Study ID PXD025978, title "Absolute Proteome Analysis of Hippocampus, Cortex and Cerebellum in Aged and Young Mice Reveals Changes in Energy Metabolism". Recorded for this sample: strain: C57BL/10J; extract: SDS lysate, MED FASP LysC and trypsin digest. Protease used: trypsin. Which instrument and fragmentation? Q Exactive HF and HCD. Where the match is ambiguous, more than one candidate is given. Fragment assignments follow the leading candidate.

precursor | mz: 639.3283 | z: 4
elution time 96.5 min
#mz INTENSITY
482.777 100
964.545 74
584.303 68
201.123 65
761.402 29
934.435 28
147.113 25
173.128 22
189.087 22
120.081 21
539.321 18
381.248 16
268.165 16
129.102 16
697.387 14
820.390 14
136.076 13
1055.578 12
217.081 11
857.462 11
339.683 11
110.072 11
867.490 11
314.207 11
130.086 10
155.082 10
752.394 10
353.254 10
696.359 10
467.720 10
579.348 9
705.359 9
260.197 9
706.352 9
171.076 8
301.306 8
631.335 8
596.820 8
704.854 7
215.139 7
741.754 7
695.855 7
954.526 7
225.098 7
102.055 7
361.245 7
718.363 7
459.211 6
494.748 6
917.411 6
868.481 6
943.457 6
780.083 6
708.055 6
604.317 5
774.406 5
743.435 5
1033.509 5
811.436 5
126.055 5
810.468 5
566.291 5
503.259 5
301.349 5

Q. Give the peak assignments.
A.
147.11,y1 +K
260.20,y2 +I
361.25,y3 +T
579.35,y5 +FA
954.53,y8 +DFI
1055.58,y9 +T
596.82,y10(2+) +H
704.85,y12(2+) +ES
761.40,y13(2+) +I
780.08,y20(3+)
217.08,b2 +SE
706.35,b6
820.39,b7 +N
934.44,b8 +N
467.72,b8(2+)
1033.51,b9 +V
129.10,y1-H2O
130.09,y1-NH3
631.34,y11-H2O(2+)
695.86,y12-H2O(2+)
752.39,y13-H2O(2+)
917.41,b8-NH3
459.21,b8-NH3(2+)
189.09,a2
102.06,imm. E
110.07,imm. H
120.08,imm. F
136.08,imm. Y
696.36,y12-H2O(2+) iso1
705.36,y12(2+) iso1

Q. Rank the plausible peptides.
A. SEGRYLNNVIESHTDFIFATIK
Confidence: firm
Runners-up: none found
Probably co-isolated: SLLPGLLPGPADK (2+), giving b2 201.12, b3 314.21, y6 584.30, y7 697.39, y8 810.47, y9 867.49, y10 964.55